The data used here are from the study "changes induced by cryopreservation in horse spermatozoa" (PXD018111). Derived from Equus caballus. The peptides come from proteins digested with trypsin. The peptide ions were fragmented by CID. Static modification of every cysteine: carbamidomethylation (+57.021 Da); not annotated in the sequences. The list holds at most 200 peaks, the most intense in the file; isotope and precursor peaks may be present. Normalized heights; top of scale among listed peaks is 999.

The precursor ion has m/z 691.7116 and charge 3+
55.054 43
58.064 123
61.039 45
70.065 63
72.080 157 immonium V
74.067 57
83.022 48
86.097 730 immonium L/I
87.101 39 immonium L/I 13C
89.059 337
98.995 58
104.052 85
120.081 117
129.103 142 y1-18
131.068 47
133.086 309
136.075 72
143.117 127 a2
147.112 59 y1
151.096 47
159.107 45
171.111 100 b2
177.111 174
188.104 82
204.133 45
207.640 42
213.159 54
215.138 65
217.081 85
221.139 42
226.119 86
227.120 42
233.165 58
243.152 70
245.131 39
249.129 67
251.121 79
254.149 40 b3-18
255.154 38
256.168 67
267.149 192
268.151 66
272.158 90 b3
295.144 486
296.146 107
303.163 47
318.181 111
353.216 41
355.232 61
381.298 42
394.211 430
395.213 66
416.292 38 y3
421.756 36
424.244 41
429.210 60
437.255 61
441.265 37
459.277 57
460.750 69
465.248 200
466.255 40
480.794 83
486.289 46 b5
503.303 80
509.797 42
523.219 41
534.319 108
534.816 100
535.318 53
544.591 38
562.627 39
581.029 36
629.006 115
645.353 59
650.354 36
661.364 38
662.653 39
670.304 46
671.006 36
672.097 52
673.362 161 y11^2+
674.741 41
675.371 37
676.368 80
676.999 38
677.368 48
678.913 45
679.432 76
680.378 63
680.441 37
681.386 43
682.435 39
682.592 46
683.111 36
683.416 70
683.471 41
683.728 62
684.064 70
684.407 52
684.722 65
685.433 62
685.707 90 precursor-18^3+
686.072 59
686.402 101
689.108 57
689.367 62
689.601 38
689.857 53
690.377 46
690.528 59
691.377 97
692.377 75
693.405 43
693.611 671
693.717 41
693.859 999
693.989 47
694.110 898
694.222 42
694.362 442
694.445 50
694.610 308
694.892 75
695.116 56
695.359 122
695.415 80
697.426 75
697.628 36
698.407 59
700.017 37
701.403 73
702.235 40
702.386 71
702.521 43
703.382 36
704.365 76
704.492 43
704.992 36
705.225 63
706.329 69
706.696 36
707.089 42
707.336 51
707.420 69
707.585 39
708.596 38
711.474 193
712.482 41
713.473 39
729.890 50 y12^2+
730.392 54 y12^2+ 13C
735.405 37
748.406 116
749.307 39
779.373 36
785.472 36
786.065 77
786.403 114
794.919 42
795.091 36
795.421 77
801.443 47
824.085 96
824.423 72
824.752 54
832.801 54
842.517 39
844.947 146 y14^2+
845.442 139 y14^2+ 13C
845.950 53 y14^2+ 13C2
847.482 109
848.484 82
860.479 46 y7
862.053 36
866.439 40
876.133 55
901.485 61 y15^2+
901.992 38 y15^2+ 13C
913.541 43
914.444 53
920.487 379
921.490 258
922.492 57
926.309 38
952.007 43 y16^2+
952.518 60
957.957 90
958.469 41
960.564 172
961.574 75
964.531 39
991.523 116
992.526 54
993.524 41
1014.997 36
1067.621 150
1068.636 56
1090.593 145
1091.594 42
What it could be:
- GLTLTELWEGLTVEDIRK (good)
Formula: C93H153N23O30
Share of listed intensity explained: 13%
Backbone bonds with an ion: 9 of 17
Protein's organism: Equus caballus
Precursor neutral mass: 2072.113 Da